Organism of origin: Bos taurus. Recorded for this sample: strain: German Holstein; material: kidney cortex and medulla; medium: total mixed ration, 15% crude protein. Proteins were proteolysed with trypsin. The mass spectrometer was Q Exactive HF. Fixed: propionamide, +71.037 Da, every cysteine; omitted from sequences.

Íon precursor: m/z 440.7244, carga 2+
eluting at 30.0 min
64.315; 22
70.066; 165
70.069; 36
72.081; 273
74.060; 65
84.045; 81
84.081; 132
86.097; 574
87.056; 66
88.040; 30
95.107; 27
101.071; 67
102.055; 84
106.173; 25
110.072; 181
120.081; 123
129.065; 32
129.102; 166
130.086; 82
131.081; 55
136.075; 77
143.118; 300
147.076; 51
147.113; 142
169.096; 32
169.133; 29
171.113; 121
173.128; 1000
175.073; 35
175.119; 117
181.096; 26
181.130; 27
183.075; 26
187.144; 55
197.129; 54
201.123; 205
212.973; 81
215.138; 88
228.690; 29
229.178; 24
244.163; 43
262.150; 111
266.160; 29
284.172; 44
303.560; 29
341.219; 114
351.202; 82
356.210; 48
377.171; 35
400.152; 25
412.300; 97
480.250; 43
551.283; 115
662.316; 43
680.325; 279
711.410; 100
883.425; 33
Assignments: 147.11 [y1 +K], 351.20 [y3 +GF], 480.25 [y4 +E], 551.28 [y5 +A], 680.33 [y6 +E], 201.12 [b2 +SL], 129.10 [y1-H2O], 130.09 [y1-NH3], 662.32 [y6-H2O], 173.13 [a2], 84.05 [imm E-H2O], 84.08 [imm K-NH3], 86.10 [imm L/I], 102.06 [imm E], 120.08 [imm F]
Putative IDs:
  SLEAEGFK, very high
Elemental formula: C39H61N9O14 | Monoisotopic mass: 879.4338 Da | Precursor mass error: +0.5 ppm | Species: Bos taurus | Order not shown by the fragments: S1-L2, G6-F7